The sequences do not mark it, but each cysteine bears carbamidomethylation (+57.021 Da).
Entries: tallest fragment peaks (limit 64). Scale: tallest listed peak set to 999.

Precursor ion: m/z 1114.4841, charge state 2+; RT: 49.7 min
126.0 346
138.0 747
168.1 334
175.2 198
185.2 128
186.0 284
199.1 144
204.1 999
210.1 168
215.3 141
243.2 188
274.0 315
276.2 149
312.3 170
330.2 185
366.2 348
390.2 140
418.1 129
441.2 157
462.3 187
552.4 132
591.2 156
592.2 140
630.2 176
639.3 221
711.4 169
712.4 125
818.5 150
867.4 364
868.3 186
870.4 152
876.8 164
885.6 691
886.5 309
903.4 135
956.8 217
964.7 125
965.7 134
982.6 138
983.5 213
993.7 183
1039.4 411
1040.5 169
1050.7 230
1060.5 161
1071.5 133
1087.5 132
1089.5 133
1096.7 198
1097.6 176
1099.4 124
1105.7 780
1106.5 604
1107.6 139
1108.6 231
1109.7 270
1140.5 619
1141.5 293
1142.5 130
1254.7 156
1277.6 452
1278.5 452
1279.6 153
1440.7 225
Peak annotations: y1 at 175.2; a2 at 215.3; b2 at 243.2; y2 at 276.2; b3-H2O at 312.3; b3 at 330.2; b4-H2O at 441.2; y3 at 462.3; y4 at 591.2; b6-H2O at 639.3; y6 at 867.4; y6 iso1 at 868.3; y14^2+ at 885.6; y16^2+ at 993.7; y8 at 1039.4; y8 iso1 at 1040.5; prec-H2O^2+ at 1105.7; y9 at 1140.5; y9 iso1 at 1141.5; y10 at 1277.6; y10 iso1 at 1278.5; y11 at 1440.7
Top candidate: ELSEPTMYHTGDFEEWTR
Conf.: 99%
Modifications: none
Elemental formula: C98H138N24O34S
Explained intensity: 41%
Protein match: Reelin (RELN, P78509)
Precursor neutral mass: 2226.954 Da

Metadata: The biological source of the sample is Homo sapiens. The study asks whether pregnancy-related proteins in cerebrospinal fluid are associated with preeclampsia. CSF collected at spinal anesthesia from preeclamptic women, normotensive pregnant women and non-pregnant women was compared by label-free proteomics. Experimental condition: material: cerebrospinal fluid; clinical group: preeclampsia. The enzyme used for digestion was trypsin. Instrument = Orbitrap Fusion Lumos. The fragment scans are low resolution (about ±0.5 m/z).